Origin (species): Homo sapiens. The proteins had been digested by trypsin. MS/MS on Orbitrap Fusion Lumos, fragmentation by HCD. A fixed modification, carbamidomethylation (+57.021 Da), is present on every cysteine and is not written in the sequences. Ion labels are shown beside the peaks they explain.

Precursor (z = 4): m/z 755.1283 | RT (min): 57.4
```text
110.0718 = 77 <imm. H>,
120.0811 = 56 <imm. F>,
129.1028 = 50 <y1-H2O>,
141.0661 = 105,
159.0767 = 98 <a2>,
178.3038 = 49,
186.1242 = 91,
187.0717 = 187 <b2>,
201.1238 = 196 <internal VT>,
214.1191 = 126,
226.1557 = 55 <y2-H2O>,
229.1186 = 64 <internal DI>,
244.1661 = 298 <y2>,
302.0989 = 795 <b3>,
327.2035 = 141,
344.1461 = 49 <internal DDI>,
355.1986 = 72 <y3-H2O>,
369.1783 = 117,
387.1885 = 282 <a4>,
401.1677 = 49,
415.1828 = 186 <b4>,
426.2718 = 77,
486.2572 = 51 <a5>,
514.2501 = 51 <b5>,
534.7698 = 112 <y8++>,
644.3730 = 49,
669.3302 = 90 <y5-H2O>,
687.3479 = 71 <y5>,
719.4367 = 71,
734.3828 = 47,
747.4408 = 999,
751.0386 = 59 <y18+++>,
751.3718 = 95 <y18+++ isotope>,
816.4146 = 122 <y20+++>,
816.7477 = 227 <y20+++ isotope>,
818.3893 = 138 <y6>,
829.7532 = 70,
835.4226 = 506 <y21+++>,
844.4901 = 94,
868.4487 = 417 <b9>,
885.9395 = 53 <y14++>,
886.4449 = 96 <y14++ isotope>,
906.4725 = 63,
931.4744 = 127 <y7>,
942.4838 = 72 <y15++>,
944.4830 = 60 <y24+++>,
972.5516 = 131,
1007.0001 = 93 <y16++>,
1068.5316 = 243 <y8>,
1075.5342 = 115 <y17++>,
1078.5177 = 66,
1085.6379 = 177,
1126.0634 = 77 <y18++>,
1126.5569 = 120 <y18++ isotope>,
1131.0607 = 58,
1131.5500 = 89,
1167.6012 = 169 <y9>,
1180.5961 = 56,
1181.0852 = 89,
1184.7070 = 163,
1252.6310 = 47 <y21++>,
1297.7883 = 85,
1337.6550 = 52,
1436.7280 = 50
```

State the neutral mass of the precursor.
3016.484 Da [(m/z − 1.00728) × 4].

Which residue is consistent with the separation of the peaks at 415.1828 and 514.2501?
Gap 99.0673: valine (V), residue mass 99.0684.

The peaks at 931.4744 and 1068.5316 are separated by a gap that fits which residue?
The match is histidine (H): gap 137.0572, residue mass 137.0589.

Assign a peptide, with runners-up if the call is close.
ADDIVGPVTHEIFENNVVHLMWQEPK
Confidence: very high, 99%
Another precursor seems to contribute: NVIVLQTVLQEVR, charge 2, m/z 755.95; its peaks: 214.12 is b2, 327.20 is b3, 426.27 is b4, 644.37 is y5, 844.49 is y7, 972.55 is y8, 1085.64 is y9, 1184.71 is y10, 1297.79 is y11